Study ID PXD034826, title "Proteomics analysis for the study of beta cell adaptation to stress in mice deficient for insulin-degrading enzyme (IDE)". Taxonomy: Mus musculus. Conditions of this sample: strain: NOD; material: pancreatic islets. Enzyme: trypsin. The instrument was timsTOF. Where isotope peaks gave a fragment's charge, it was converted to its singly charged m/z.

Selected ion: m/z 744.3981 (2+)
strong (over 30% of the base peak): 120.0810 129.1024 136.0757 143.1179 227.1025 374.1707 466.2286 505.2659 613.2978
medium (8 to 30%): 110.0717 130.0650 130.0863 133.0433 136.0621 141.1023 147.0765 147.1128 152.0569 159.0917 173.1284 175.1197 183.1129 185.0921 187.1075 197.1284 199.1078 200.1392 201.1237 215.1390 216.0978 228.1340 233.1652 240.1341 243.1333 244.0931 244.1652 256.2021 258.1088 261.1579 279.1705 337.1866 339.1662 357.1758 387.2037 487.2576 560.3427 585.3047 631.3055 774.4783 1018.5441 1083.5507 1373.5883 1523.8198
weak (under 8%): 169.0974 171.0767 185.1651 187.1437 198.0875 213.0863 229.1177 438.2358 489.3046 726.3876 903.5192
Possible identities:
1. LENLDETIALQTK - 90%
Mods: none
Molecular formula: C64H110N16O24
Calculated monoisotopic mass: 1486.7879 Da
Bonds covered: 8 of 12
Protein match: Secretogranin-3 (Scg3, P47867)
Location: 331-343
Observed mass: 1486.782 Da
Cleavage: one end was not made by the enzyme
Order not shown by the fragments: L1-E2, T7-I8, L10-T12
Peak annotations: 147.1128 y1 | 489.3046 y4 | 560.3427 y5 | 774.4783 y7 | 903.5192 y8 | 1018.5441 y9 | 243.1333 b2 | 357.1758 b3 | 129.1024 y1-H2O | 130.0863 y1-NH3 | 339.1662 b3-H2O | 215.1390 a2